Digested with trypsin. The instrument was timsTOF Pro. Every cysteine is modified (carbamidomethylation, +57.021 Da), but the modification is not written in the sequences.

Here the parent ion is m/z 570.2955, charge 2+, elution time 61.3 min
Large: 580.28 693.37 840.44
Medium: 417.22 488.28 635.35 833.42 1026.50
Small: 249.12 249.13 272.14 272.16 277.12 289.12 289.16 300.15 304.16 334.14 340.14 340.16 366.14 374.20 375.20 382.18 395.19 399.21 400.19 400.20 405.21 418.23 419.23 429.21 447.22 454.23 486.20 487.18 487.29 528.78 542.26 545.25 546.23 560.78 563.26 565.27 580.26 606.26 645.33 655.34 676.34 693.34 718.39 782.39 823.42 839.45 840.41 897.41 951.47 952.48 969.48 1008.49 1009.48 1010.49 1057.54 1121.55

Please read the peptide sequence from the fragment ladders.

Precursor at m/z 570.2955 and 2+, hence neutral mass 1138.576 Da.

y series | from C-terminus | start H2O + H+ (19.018):
y2 289.16: +270.14 = tentatively N + R, order unknown
y3 417.22: +128.06 = Q
y4 580.28: +163.06 = Y
y5 693.37: +113.09 = L/I
y6 840.44: +147.07 = F
y7 969.48: +129.04 = E
y8 1026.50: +57.02 = G
Mass difference, last y ion to MH+: 113.08 = L/I

b series (read from the N-terminus; start 1.007, a proton):
b? 300.15: +299.14 = a gap that this step does not resolve
b? 447.22: +147.07 = F

Together the steps give LGEFLYQ[gap 270.14], with each open stretch written as its mass. Any L could be I.

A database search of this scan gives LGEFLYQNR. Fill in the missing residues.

NR accounts for the 270.14 gap (calc. 270.144).
Total: 1138.577 Da calculated, 1138.576 Da from the precursor.

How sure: 99%
Peak labels: [(289.16, "y2"), (417.22, "y3"), (580.28, "y4"), (693.37, "y5"), (840.44, "y6"), (969.48, "y7"), (1026.50, "y8"), (300.15, "b3"), (447.22, "b4"), (272.14, "y2-NH3"), (399.21, "y3-H2O"), (400.19, "y3-NH3"), (563.26, "y4-NH3"), (676.34, "y5-NH3"), (823.42, "y6-NH3"), (951.47, "y7-H2O"), (1008.49, "y8-H2O"), (1009.48, "y8-NH3"), (429.21, "b4-H2O"), (833.42, "b7-H2O"), (272.16, "a3"), (419.23, "a4"), (249.12, "internal EF-CO"), (277.12, "internal EF"), (334.14, "internal GEF")]